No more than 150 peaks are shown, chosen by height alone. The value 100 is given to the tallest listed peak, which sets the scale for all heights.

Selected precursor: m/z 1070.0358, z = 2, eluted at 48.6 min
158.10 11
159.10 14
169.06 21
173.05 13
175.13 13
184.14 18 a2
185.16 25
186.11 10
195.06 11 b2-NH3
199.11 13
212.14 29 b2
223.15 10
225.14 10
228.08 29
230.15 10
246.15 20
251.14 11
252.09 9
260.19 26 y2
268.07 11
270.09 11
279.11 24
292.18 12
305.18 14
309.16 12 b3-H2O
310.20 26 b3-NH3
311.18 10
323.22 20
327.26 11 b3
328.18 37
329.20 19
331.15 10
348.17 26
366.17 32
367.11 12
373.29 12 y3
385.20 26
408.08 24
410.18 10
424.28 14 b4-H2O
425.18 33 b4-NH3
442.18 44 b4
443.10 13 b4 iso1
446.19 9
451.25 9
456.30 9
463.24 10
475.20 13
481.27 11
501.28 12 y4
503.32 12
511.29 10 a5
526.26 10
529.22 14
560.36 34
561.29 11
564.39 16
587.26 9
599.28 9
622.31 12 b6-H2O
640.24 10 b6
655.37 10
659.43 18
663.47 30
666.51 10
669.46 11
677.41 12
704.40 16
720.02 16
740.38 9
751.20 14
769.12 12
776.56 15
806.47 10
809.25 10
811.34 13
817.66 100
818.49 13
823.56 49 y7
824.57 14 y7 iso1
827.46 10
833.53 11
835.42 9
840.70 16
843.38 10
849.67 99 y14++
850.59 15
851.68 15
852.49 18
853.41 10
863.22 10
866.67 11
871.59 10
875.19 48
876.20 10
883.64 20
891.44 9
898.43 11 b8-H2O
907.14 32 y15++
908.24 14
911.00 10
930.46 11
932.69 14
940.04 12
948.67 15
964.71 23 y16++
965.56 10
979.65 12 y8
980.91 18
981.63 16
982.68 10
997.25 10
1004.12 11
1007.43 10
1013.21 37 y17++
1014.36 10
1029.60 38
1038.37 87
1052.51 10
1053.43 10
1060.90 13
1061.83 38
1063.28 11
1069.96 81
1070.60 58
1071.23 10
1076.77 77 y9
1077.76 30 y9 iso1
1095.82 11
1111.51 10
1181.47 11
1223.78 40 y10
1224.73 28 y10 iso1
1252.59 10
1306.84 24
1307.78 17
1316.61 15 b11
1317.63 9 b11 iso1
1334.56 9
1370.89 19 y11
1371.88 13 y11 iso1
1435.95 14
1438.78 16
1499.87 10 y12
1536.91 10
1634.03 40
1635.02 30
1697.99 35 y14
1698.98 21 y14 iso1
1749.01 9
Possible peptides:
- NPDDPTEM[Oxidation]FPRPPQQILK (0.99)
PTMs: oxidation on M8 | Elemental formula: C94H147N25O30S | Theoretical neutral mass: 2138.0466 Da | Matched intensity: 30% | Cleavages seen: 13 of 17 | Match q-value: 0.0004 | Protein: Uncharacterized protein (TB927.1.4230, Q4GYF5) | Residues: 140-157

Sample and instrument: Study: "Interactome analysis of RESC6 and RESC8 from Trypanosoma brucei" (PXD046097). The sample was obtained from Trypanosoma brucei. The sample: strain: procyclic form 29-13; material: mitochondrial extract; extract: streptavidin pulldown of biotinylated proteins; genotype: RESC8-TurboID, RESC14 RNAi. The digesting enzyme was trypsin. The fragmentation method was HCD, and the measurements were made on Orbitrap Fusion Lumos. Fragments were measured at unit resolution, so match them within 0.5 m/z.